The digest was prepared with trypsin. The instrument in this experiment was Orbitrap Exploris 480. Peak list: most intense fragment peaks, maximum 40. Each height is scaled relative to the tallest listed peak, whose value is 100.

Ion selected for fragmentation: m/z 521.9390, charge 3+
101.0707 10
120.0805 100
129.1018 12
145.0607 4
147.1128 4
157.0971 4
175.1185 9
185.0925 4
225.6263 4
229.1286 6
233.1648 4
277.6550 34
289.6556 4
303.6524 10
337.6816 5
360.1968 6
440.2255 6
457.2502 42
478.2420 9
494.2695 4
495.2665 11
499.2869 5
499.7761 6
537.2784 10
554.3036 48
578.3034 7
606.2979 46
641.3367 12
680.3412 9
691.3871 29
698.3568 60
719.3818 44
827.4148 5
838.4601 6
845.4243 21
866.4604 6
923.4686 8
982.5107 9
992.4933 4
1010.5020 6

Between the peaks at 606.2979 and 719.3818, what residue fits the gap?
Between the peaks lies a gap of 113.0839, matching leucine or isoleucine (L/I), for which the residue mass is 113.0841.

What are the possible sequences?
SRSFQLFGSPPGQR
Estimated confidence: 99%
Other candidates: none

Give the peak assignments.
101.0707 = Imm-Q; 120.0805 = Imm-F; 145.0607 = internal GS; 157.0971 = internal SP-CO; 175.1185 = y1; 185.0925 = internal SP; 229.1286 = y4++; 277.6550 = y5++; 303.6524 = b5++; 360.1968 = y3; 440.2255 = y4-NH3; 457.2502 = y4; 478.2420 = b4; 537.2784 = y5-NH3; 554.3036 = y5; 578.3034 = a5; 606.2979 = b5; 641.3367 = y6; 680.3412 = y7-H2O; 691.3871 = a6; 698.3568 = y7; 719.3818 = b6; 827.4148 = y8-H2O; 845.4243 = y8; 923.4686 = b8; 982.5107 = a9; 992.4933 = b9-H2O; 1010.5020 = b9

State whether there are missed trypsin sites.
After R2; 1 in total.